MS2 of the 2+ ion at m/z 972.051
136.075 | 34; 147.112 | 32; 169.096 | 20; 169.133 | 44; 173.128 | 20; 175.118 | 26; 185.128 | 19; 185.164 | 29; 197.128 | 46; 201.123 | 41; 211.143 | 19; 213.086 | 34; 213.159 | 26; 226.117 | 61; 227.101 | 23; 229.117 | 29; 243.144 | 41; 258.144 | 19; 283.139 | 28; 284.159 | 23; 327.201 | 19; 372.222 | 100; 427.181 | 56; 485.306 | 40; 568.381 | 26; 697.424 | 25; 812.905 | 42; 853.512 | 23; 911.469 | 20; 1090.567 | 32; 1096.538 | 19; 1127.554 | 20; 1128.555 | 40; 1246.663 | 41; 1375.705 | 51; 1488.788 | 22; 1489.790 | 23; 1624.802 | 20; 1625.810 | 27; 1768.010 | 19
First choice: VLNKLEGVTFEIDLPQK
ID confidence: confident
Next best: none close
Backbone bonds with an ion: 9 of 16; Protein match: Copper transport protein ATOX1 (atox1, A0A671UN65); Residues: 32-48; Organism: Sparus aurata
Explained peaks:
136.075 | 34 <n/a>; 147.112 | 32 <y1>; 169.096 | 20 <n/a>; 169.133 | 44 <n/a>; 173.128 | 20 <n/a>; 175.118 | 26 <n/a>; 185.128 | 19 <n/a>; 185.164 | 29 <a2>; 197.128 | 46 <n/a>; 201.123 | 41 <n/a>; 211.143 | 19 <n/a>; 213.086 | 34 <n/a>; 213.159 | 26 <b2>; 226.117 | 61 <n/a>; 227.101 | 23 <n/a>; 229.117 | 29 <n/a>; 243.144 | 41 <n/a>; 258.144 | 19 <y2-17>; 283.139 | 28 <n/a>; 284.159 | 23 <n/a>; 327.201 | 19 <b3>; 372.222 | 100 <y3>; 427.181 | 56 <n/a>; 485.306 | 40 <y4>; 568.381 | 26 <b5>; 697.424 | 25 <b6>; 812.905 | 42 <n/a>; 853.512 | 23 <b8>; 911.469 | 20 <n/a>; 1090.567 | 32 <y9>; 1096.538 | 19 <n/a>; 1127.554 | 20 <n/a>; 1128.555 | 40 <n/a>; 1246.663 | 41 <y11>; 1375.705 | 51 <y12>; 1488.788 | 22 <y13>; 1489.790 | 23 <y13 iso1>; 1624.802 | 20 <n/a>; 1625.810 | 27 <n/a>; 1768.010 | 19 <n/a>

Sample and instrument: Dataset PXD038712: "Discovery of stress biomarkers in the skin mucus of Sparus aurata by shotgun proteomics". Sample: Sparus aurata. Sample conditions: material: skin mucus; treatment: hypoxia. The protease here was trypsin. Measurements were performed with Q Exactive as the instrument.